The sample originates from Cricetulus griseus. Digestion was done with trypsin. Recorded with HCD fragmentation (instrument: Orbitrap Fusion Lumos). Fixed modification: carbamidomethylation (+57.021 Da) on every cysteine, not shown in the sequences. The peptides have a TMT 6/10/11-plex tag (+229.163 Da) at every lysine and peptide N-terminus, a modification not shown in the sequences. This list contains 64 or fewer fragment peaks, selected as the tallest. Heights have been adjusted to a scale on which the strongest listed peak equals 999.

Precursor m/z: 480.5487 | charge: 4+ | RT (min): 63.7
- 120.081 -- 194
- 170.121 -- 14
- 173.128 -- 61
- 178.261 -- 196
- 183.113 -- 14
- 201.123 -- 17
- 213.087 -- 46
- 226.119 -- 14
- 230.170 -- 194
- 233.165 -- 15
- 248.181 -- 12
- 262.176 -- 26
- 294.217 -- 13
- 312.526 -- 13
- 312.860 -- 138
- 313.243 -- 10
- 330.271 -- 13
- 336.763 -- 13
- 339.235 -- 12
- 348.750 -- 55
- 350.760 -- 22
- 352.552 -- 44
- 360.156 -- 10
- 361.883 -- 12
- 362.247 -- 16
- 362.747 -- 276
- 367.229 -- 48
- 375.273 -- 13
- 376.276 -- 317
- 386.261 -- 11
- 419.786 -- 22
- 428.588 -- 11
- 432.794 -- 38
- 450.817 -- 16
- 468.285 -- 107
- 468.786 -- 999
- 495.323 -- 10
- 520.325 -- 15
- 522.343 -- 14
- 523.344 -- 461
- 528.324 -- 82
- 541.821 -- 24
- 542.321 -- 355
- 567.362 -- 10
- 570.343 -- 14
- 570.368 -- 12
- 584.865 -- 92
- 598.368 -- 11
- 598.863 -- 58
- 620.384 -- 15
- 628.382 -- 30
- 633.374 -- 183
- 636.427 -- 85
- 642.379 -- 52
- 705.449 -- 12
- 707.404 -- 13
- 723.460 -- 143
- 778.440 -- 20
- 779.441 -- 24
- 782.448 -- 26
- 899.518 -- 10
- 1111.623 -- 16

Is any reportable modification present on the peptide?
No.

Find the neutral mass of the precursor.
Computed: 1918.166 Da. Method: (m/z − 1.00728) × 4.

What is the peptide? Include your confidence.
HKPDFISLFK
Estimated confidence: confident

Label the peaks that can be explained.
120.081 = imm F, 173.128 = IS-CO internal, 183.113 = IS-H2O internal, 201.123 = IS internal, 213.087 = PD internal, 230.170 = whole tag, 262.176 = y2^2, 312.860 = b4^3, 339.235 = a1, 360.156 = PDF internal, 361.883 = b5^3, 362.747 = b2^2, 367.229 = b1, 376.276 = y1, 428.588 = b7^3, 468.786 = b4^2, 523.344 = y2, 542.321 = b5^2, 570.343 = KPD internal, 598.863 = b6^2, 633.374 = b7-H2O^2, 636.427 = y3, 642.379 = b7^2, 705.449 = y4-H2O, 723.460 = y4

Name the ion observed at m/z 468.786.
m/z: 468.786 | Ion: b4^2 | Description: the first 4 residues (HKPD), charge 2+

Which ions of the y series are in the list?
y1, y2, y3 and y4.

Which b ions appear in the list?
b1, b2, b4, b5, b6 and b7.

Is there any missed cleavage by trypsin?
No.